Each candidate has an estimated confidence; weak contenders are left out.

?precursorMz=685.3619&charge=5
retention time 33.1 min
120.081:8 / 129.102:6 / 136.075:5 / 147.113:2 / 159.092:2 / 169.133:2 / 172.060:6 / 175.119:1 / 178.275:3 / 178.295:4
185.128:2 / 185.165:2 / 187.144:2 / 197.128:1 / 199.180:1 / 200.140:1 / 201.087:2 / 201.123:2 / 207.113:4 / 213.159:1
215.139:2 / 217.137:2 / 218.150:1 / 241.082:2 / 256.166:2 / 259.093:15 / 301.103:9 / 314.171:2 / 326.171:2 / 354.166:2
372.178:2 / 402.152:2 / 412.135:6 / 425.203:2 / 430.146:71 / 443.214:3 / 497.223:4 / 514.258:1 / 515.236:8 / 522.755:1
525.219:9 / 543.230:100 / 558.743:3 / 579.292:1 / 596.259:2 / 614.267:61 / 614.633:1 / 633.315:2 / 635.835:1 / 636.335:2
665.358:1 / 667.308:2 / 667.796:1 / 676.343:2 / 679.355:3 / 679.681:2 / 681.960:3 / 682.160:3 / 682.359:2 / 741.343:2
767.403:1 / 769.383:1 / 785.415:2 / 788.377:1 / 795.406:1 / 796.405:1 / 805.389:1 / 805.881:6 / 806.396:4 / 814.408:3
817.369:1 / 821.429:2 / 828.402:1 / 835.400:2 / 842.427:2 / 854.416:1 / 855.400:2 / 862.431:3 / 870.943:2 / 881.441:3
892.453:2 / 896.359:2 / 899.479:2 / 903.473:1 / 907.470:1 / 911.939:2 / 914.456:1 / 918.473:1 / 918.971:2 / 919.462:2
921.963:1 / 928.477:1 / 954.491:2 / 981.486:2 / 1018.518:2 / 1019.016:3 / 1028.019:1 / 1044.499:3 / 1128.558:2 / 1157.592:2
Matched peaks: 120.081 imm(F), 129.102 y1-H2O, 136.075 imm(Y), 147.113 y1, 200.140 y2-H2O, 201.123 y2-NH3, 218.150 y2, 522.755 y9 2+, 579.292 y10 2+, 635.835 y11 2+, 636.335 y11 2+ iso1, 665.358 y6, 681.960 prec-NH3 5+, 682.160 prec-NH3 5+ iso1, 682.359 prec-NH3 5+ iso2, 785.415 y14 2+, 805.389 b14-H2O 2+, 805.881 b14-NH3 2+, 814.408 b14 2+, 862.431 b15-NH3 2+, 870.943 b15 2+, 881.441 y8, 918.473 b16-H2O 2+, 918.971 b16-NH3 2+, 954.491 b17-NH3 2+, 1018.518 b18-H2O 2+, 1019.016 b18-NH3 2+, 1044.499 y9, 1157.592 y10
Sequence: QLFRPVAMSRPDNDLIAEVILYSEGFKDAK
How sure: probable, 90%
Alternatives: none close
Formula: C154H244N40O46S
Theoretical neutral mass: 3421.7704 Da
Error: +0.8 ppm
Bond coverage: 10 of 29
From protein: Cytoplasmic dynein 2 heavy chain 1 (Dync2h1, Q45VK7)
Residues: 1810-1839
Observed mass: 3421.773 Da
Order taken from the database: Q1-D14, A17-V19, S23-E24, G25-D28

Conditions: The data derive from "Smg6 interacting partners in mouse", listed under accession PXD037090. The sample is from Mus musculus. Recorded for this sample: material: chromatoid body from testis; genotype: Smg6 germ-cell conditional knockout (Ngn3-Cre); extract: DDX4 immunoprecipitation (chromatoid body isolation). Protease: trypsin. Tandem mass spectra were obtained on LTQ Orbitrap Elite by means of HCD fragmentation.